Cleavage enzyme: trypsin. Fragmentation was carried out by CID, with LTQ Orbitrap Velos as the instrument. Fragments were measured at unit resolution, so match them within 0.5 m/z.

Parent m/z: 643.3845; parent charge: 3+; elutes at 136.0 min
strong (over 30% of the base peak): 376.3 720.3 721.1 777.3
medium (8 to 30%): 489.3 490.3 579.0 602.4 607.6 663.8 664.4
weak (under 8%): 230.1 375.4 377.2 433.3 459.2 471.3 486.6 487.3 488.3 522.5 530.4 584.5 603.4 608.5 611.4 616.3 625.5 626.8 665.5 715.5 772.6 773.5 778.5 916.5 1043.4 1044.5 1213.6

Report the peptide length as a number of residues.
The peptide is 13 residues long.

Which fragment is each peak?
376.3	y1
377.2	y1 M+1
471.3	y2-H2O
489.3	y2
490.3	y2 M+1
522.5	b7++
579.0	b8++
602.4	y3
603.4	y3 M+1
607.6	b9++
663.8	b10++
720.3	b11++
772.6	y5
777.3	b12++
1213.6	b9

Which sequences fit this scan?
(+229.16)-ESVC(+125.05)QAALGLILK(+229.16) - confident, 99%

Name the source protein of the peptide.
Methylcrotonoyl-CoA carboxylase subunit alpha, mitochondrial (Mccc1, Q99MR8), residues 502 to 514.

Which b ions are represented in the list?
b7, b8, b9, b10, b11 and b12.

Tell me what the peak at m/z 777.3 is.
m/z 777.3 is identified as b12++, representing the first 12 residues (ESVCQAALGLIL), charge 2+.

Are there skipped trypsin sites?
No site was missed.